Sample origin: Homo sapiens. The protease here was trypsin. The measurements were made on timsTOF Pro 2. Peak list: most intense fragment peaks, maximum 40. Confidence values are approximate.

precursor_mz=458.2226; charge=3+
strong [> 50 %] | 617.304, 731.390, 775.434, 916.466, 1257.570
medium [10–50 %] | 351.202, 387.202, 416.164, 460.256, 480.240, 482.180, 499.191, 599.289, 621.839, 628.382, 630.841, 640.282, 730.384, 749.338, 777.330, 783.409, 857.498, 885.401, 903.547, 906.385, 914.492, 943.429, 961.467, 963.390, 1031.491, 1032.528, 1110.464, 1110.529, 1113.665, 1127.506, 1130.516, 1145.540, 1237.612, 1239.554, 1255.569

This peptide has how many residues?
Length: 11 residues.

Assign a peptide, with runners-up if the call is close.
VQNDWLHEGFK - secure

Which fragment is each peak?
351.20 (y(3)) | 480.24 (y(4)) | 599.29 (y(5)-18) | 617.30 (y(5)) | 730.38 (y(6)) | 916.47 (y(7)) | 1031.49 (y(8)) | 1145.54 (y(9)) | 1255.57 (y(10)-18)

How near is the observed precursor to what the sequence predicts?
The calculated m/z equals 458.2263; accordingly, the error equals -8.1 ppm.

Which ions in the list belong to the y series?
y3, y4, y5, y6, y7, y8 and y9.